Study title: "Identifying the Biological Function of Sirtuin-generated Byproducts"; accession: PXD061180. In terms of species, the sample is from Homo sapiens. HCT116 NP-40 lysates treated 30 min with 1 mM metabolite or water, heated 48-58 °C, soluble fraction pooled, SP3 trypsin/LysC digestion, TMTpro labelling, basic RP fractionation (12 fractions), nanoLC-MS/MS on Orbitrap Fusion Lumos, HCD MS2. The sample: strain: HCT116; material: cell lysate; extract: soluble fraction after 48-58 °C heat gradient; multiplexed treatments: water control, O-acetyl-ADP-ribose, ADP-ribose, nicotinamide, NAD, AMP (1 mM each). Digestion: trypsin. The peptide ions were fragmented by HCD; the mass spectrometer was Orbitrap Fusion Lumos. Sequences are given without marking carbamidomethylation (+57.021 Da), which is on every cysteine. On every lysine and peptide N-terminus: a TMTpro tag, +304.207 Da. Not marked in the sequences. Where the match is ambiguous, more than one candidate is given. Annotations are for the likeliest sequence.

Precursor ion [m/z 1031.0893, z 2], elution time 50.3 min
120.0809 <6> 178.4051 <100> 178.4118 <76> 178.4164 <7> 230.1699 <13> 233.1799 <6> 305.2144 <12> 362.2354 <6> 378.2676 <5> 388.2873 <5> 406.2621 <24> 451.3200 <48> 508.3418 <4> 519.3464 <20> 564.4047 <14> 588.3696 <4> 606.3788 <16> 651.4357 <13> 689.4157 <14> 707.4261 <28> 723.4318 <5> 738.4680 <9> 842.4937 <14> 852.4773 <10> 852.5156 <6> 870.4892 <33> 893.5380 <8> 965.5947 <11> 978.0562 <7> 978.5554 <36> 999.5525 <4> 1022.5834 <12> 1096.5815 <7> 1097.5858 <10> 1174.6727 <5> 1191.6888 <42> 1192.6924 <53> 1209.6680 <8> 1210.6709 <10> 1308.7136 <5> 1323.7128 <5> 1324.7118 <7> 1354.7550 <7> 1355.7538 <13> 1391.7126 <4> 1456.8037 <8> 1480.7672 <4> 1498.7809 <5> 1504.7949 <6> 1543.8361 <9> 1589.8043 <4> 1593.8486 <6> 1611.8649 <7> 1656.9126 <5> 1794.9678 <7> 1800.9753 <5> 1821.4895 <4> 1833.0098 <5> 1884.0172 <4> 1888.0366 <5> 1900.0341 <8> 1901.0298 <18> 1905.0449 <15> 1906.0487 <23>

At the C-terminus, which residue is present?
Lysine, symbol K.

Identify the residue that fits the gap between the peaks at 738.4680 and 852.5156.
The gap amounts to 114.0476; the matching residue is asparagine (N) at residue mass 114.0429.

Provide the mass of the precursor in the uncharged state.
The expression (m/z − 1.00728) × 2 evaluates to 2060.164 Da.

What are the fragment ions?
y1 = 451.3200 | y2 = 564.4047 | y3 = 651.4357 | y4 = 738.4680 | y5 = 852.5156 | y6 = 965.5947 | y8 = 1191.6888 | y9 = 1354.7550 | b1 = 406.2621 | b2 = 519.3464 | b3 = 606.3788 | b4 = 707.4261 | b5 = 870.4892 | b7 = 1096.5815 | b8 = 1209.6680 | b9 = 1323.7128 | y8-NH3 = 1174.6727 | b3-H2O = 588.3696 | b4-H2O = 689.4157 | b5-H2O = 852.4773 | a1 = 378.2676 | a5 = 842.4937 | precursor-NH3++ = 1022.5834 | cleaved tag = 305.2144 | y8 iso1 = 1192.6924 | b8 iso1 = 1210.6709 | b9 iso1 = 1324.7118

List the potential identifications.
TLSTYPELNSSIK
Estimated probability: 0.99

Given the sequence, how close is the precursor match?
The calculated m/z comes out at 1031.0898, for an error of -0.5 ppm.

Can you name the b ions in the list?
b1, b2, b3, b4, b5, b7, b8 and b9.

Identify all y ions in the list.
y1, y2, y3, y4, y5, y6, y8 and y9.